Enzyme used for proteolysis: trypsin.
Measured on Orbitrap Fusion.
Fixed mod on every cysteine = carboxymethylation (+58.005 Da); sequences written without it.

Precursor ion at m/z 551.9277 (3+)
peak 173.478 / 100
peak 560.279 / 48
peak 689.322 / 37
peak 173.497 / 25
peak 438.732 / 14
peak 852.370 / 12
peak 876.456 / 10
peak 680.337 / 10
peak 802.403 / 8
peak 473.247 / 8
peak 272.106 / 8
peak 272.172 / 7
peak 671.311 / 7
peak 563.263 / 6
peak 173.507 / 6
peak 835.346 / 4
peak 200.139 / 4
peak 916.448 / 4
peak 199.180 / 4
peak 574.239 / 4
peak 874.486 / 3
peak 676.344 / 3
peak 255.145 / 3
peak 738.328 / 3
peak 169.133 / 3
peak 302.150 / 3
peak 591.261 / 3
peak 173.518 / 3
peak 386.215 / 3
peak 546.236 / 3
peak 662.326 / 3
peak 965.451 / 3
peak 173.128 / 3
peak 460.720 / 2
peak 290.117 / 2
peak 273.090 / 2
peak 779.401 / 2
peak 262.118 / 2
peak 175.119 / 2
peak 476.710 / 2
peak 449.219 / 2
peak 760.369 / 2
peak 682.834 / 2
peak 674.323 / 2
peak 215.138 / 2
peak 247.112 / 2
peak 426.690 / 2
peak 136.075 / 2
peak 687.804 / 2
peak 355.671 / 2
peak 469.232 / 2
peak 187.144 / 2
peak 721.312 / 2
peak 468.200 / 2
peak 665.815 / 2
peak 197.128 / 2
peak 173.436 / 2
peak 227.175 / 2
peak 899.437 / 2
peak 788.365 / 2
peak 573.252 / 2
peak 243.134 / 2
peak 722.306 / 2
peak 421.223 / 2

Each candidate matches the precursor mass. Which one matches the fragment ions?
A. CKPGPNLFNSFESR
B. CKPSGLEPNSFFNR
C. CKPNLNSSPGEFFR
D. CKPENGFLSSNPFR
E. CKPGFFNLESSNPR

The answer is E.

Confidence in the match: 99%
Annotation:
ion	m/z
y1	175.119
y2	272.172
y3	386.215
y4	473.247
y5	560.279
y6	689.322
y7	802.403
y8	916.448
y12 2+	682.834
b2	290.117
b5	591.261
b6	738.328
b7	852.370
b7 2+	426.690
b8	965.451
y2-NH3	255.145
y6-H2O	671.311
y12-NH3 2+	674.323
b2-H2O	272.106
b2-NH3	273.090
b5-H2O	573.252
b5-NH3	574.239
b7-NH3	835.346
a5	563.263
internal LE-CO	215.138
internal LE	243.134
internal FN	262.118
internal PGF	302.150
internal PGFF	449.219
internal PGFFNL	676.344